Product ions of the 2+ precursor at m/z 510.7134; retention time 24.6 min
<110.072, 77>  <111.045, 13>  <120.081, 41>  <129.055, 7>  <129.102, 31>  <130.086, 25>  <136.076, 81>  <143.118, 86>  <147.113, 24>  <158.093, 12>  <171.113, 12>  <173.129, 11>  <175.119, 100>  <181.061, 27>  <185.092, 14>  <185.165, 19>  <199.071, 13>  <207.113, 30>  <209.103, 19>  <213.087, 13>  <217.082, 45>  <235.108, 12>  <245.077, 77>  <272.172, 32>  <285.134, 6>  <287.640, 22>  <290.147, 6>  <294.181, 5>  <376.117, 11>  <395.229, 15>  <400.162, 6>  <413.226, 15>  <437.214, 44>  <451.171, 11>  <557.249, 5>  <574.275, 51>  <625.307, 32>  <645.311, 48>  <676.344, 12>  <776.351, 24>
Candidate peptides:
#1 DEMAHFDR - 99%
Modified residues: none | Formula: C42H61N13O15S | Error: -0.8 ppm | Explained intensity: 52% | Protein: Catalase (CAT, P04040) | Observed mass: 1019.412 Da
Assignments: y1 = 175.119, b2 = 245.077, imm(H) = 110.072, y4 = 574.275, y5 = 645.311, a2 = 217.082, y3 = 437.214, imm(F) = 120.081, y6 = 776.351, y4^2+ = 287.640, internal-AH = 209.103, y1-NH3 = 158.093, b3 = 376.117, internal-HFD = 400.162, y2 = 290.147, internal-HF = 285.134, y4-NH3 = 557.249

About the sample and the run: Sample species: Homo sapiens. For these spectra the fragmentation method was HCD.